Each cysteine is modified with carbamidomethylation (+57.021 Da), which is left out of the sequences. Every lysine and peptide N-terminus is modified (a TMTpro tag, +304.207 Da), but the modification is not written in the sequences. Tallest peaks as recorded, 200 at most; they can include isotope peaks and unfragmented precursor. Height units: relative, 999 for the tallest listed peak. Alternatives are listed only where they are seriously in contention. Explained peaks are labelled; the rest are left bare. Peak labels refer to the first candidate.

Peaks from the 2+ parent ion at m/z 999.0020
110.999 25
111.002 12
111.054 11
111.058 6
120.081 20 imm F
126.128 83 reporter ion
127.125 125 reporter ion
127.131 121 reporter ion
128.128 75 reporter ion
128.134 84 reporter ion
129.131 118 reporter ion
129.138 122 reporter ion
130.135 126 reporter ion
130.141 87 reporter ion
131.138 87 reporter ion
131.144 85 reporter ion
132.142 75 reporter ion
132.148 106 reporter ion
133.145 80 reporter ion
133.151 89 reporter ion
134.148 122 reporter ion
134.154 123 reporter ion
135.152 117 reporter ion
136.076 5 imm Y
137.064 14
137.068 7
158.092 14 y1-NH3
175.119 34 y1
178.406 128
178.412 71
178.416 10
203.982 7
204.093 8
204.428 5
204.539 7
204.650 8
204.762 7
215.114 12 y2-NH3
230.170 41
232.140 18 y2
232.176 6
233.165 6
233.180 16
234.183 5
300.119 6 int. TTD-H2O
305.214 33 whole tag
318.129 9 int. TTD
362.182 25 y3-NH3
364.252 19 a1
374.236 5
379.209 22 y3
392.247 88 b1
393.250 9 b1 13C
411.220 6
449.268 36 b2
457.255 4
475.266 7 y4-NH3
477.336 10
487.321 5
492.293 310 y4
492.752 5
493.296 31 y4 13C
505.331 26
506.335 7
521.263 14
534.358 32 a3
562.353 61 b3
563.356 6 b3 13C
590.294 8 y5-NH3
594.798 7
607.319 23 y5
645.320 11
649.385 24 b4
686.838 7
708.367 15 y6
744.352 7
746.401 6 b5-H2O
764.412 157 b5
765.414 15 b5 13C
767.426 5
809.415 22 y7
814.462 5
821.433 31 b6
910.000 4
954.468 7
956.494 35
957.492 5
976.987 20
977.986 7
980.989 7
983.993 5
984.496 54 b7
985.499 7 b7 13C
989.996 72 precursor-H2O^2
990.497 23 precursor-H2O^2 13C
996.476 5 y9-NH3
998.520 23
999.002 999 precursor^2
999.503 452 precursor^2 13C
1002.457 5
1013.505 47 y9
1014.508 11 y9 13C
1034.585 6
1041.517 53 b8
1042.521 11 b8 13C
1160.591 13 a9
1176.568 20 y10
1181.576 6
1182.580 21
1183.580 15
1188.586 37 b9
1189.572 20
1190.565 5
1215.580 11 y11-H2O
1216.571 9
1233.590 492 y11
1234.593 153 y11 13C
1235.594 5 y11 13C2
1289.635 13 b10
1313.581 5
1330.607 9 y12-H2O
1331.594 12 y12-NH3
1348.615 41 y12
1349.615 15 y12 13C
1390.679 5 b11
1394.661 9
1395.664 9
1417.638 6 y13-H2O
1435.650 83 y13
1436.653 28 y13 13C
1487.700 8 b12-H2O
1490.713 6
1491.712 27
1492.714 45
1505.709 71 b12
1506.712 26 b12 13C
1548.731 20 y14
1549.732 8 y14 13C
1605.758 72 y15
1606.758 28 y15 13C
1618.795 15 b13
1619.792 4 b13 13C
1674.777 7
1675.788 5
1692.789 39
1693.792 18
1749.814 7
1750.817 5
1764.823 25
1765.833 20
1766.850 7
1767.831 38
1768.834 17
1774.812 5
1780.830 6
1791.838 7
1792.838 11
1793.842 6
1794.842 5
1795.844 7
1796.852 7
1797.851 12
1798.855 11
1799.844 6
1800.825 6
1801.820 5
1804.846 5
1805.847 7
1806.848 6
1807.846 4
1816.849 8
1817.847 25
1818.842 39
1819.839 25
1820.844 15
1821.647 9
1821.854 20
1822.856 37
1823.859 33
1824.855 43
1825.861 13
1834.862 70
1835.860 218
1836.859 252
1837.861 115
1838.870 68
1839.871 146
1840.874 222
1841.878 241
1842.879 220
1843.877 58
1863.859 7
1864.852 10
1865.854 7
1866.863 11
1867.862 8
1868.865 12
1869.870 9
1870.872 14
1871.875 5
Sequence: SGLSDGYGFTTDLFGR [0.99]
Cleavages seen: 15 of 15
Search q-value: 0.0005

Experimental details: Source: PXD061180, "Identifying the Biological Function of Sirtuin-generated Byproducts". The sample was sourced from Homo sapiens. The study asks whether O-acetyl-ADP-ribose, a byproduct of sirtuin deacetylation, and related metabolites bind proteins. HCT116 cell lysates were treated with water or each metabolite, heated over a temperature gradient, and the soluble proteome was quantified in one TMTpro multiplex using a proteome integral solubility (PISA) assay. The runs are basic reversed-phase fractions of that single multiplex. Sample conditions: strain: HCT116; material: cell lysate; extract: soluble fraction after 48-58 °C heat gradient; multiplexed treatments: water control, O-acetyl-ADP-ribose, ADP-ribose, nicotinamide, NAD, AMP (1 mM each). Proteolysis: trypsin. Spectra were recorded on Orbitrap Fusion Lumos using HCD fragmentation.